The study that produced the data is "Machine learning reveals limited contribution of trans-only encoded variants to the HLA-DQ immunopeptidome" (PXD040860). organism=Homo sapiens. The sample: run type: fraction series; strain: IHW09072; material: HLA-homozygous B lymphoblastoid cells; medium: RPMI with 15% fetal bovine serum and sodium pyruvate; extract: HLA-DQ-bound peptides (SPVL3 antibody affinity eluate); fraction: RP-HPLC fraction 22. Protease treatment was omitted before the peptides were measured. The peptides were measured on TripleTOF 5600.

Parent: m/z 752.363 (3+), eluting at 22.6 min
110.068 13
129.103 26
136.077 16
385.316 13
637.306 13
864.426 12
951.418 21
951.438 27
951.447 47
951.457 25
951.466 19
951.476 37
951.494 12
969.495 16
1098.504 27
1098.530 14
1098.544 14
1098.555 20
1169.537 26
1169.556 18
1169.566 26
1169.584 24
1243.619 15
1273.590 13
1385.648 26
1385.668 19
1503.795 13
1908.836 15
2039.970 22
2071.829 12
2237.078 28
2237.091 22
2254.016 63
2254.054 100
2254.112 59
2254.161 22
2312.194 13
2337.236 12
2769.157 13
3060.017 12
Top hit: DVKNLYHSEAFSINFRDAE (prob. 90%)
PTMs: none; Molecular formula: C100H147N27O33; Calculated monoisotopic mass: 2254.0655 Da; Matched intensity: 13%; Backbone bonds with an ion: 6 of 18; Measured neutral mass: 2254.067 Da
Peak labels:
110.068 13 ?
129.103 26 ?
136.077 16 Y immonium
385.316 13 ?
637.306 13 y5
864.426 12 y7
951.418 21 ?
951.438 27 ?
951.447 47 ?
951.457 25 y8
951.466 19 ?
951.476 37 ?
951.494 12 ?
969.495 16 ?
1098.504 27 ?
1098.530 14 y9
1098.544 14 ?
1098.555 20 ?
1169.537 26 ?
1169.556 18 y10
1169.566 26 ?
1169.584 24 ?
1243.619 15 ?
1273.590 13 ?
1385.648 26 y12
1385.668 19 ?
1503.795 13 ?
1908.836 15 ?
2039.970 22 ?
2071.829 12 ?
2237.078 28 ?
2237.091 22 ?
2254.016 63 ?
2254.054 100 ?
2254.112 59 ?
2254.161 22 ?
2312.194 13 ?
2337.236 12 ?
2769.157 13 ?
3060.017 12 ?